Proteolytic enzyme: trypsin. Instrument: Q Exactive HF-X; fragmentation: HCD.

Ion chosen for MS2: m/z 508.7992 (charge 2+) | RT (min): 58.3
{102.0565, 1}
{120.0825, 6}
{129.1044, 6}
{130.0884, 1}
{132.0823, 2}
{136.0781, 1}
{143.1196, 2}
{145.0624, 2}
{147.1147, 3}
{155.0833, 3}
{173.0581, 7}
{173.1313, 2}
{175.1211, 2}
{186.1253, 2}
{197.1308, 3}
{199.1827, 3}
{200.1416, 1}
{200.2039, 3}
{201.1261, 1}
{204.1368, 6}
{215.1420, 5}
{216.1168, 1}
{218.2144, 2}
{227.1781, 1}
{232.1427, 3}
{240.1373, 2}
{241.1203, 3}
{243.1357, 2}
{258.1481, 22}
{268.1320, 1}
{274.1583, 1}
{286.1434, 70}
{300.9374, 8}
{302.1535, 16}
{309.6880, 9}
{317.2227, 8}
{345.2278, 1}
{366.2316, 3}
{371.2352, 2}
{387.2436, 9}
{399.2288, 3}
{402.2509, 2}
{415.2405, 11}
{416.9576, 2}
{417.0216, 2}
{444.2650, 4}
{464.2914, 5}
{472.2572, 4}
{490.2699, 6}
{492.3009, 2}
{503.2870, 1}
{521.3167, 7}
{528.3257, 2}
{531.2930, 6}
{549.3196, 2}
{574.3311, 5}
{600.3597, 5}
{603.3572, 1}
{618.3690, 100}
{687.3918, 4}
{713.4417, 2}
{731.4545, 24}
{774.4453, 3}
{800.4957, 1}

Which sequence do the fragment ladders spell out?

The neutral mass is 1015.584 Da for the 2+ precursor at m/z 508.7992.

y series from the C-terminal end, starting value H2O + H+ (19.018):
y1 147.1147: +128.0969 = K
y2 204.1368: +57.0221 = G
y3 317.2227: +113.0859 = L/I
y4 464.2914: +147.0687 = F
y5 521.3167: +57.0253 = G
y6 618.3690: +97.0523 = P
y7 731.4545: +113.0855 = L/I
Going from the last y ion to the whole peptide (MH+): 285.14 = maybe E + R, or V + W; order not shown

Reading from the N-terminal end, the b series starts at a proton (1.007):
b2 173.0581: +172.0508 = maybe D + G; order not shown
b3 286.1434: +113.0853 = L/I
b4 399.2288: +113.0854 = L/I

Putting the steps together: {172.0508}LLPGFLGK. This is not a full sequence. Read L as L or I.

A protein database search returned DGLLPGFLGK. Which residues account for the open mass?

172.0508: DG, 172.048 by calculation
Total: 1015.570 Da calculated, 1015.584 Da from the precursor.

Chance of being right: 0.99
Assigned peaks:
- 120.0825: imm F
- 129.1044: y1-H2O
- 130.0884: y1-NH3
- 145.0624: a2
- 147.1147: y1
- 155.0833: int(PG)
- 173.0581: b2
- 186.1253: y2-H2O
- 199.1827: int(LL-CO)
- 204.1368: y2
- 227.1781: int(LL)
- 258.1481: a3
- 268.1320: b3-H2O
- 286.1434: b3
- 302.1535: int(PGF)
- 309.6880: y6++
- 317.2227: y3
- 366.2316: y7++
- 371.2352: a4
- 399.2288: b4
- 415.2405: int(LPGF)
- 464.2914: y4
- 521.3167: y5
- 618.3690: y6
- 731.4545: y7